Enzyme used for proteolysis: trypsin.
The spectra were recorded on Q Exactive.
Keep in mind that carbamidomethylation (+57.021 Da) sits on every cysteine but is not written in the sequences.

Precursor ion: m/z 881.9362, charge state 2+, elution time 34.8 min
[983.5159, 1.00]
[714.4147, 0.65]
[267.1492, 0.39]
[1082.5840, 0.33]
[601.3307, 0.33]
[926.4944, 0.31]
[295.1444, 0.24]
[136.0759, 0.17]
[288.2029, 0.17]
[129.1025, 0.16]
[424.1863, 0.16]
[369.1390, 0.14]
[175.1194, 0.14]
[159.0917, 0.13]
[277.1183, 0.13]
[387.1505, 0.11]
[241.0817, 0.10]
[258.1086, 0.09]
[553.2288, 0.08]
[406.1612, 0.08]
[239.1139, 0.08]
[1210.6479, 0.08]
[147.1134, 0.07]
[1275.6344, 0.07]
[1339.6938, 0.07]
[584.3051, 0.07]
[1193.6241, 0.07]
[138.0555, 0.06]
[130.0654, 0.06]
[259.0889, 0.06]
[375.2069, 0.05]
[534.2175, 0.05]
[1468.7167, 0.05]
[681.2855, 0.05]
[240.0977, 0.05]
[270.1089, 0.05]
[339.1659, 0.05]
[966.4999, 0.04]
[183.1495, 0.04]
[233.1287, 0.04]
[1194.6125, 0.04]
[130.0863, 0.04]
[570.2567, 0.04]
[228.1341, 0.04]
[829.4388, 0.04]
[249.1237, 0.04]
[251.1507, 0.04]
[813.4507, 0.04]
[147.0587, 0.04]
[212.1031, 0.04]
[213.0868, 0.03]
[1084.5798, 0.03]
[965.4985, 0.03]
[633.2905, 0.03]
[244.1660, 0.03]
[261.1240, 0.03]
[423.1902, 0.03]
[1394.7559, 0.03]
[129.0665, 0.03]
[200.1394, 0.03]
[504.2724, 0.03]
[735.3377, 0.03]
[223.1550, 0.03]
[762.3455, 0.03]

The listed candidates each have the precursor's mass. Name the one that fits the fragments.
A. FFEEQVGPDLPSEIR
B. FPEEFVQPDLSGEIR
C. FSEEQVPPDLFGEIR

A = FFEEQVGPDLPSEIR.

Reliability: firm, 99%
Assigned peaks: 175.12 y1; 200.14 QV-CO internal; 213.09 PD internal; 228.13 QV internal; 240.10 EQ-H2O internal; 249.12 FE-CO internal; 258.11 EQ internal; 267.15 a2; 270.11 GPD internal; 277.12 FE internal; 288.20 y2; 295.14 b2; 369.14 EEQ-H2O internal; 387.15 EEQ internal; 406.16 FEE internal; 424.19 b3; 504.27 y4; 534.22 FEEQ internal; 553.23 b4; 584.31 y5-NH3; 601.33 y5; 681.29 b5; 714.41 y6; 762.35 b6-H2O; 829.44 y7; 926.49 y8; 965.50 y9-H2O; 983.52 y9; 1082.58 y10; 1193.62 y11-NH3; 1210.65 y11; 1339.69 y12; 1468.72 y13